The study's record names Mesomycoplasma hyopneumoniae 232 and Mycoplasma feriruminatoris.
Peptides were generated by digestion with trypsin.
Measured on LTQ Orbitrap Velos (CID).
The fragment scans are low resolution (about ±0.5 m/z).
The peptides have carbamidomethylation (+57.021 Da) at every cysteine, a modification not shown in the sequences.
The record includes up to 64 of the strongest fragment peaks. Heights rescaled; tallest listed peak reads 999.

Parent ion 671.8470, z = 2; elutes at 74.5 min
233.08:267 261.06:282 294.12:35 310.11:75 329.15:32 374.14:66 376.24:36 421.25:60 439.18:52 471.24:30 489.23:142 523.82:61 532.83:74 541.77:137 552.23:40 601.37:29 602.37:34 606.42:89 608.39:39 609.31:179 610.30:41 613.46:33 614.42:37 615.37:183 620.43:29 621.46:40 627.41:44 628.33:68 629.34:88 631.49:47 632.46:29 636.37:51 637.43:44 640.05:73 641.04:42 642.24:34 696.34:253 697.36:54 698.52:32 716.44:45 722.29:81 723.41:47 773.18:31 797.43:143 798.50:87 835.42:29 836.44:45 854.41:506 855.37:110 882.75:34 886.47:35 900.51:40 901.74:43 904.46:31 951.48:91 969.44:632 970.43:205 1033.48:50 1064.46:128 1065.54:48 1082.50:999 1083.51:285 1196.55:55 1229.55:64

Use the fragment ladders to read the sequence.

At charge 2+, a precursor m/z of 671.8470 gives a neutral mass of 1341.679 Da.

y series | from C-terminus | start H2O + H+ (19.018):
y2 310.11: +291.09 = a gap, perhaps C(+57.02) + M, or K/Q + Y
y3 439.18: +129.07 = E
y4 552.23: +113.05 = L/I
y5 609.31: +57.08 = G
y6 696.34: +87.03 = S
y7 797.43: +101.09 = T
y8 854.41: +56.98 = G
y9 969.44: +115.03 = D
y10 1082.50: +113.06 = L/I
y11 1229.55: +147.05 = F
Spacing between the final y ion and MH+: 113.14 = L/I

The b ions, taken from the N-terminus, build up from a proton (1.007):
b2 261.06: +260.05 = a gap, perhaps E + M, or F + L/I, or L/I + M(+15.99), or P + Y
b3 374.14: +113.08 = L/I
b4 489.23: +115.09 = D
b(n) 904.46: +415.23 = a gap (residues unknown)
b(n) 1033.48: +129.02 = E
b(n) 1196.55: +163.07 = Y
Beyond the last b ion, up to the whole peptide (MH+, less water): 128.13 = K/Q

Result: IFLDGTSGLEYK, 1341.682 Da (calculated). Telling L from I or K from Q takes more than these masses.

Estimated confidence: 0.99
Peak annotations: {"y_10": 1082.50, "y_9": 969.44, "y_8": 854.41, "y_10 M+1": 1083.51, "b_2": 261.06, "a_2": 233.08, "y_6": 696.34, "y_9 M+1": 970.43, "y_11(2+)": 615.37, "y_5": 609.31, "y_7": 797.43, "b_4": 489.23, "y_10(2+)": 541.77, "y_10-H2O": 1064.46, "y_8 M+1": 855.37, "y_9-H2O": 951.48, "y_11-H2O(2+)": 606.42, "b_6-H2O": 629.34, "y_7 M+1": 798.50, "y_2": 310.11, "b_3": 374.14, "y_11": 1229.55, "y_3-H2O": 421.25, "b_11": 1196.55, "y_6 M+1": 697.36, "y_3": 439.18, "b_10": 1033.48, "y_8-H2O": 836.44, "b_7-H2O": 716.44, "y_5 M+1": 610.30, "y_4": 552.23, "b_9-H2O": 886.47, "b_9": 904.46, "b_4-H2O": 471.24}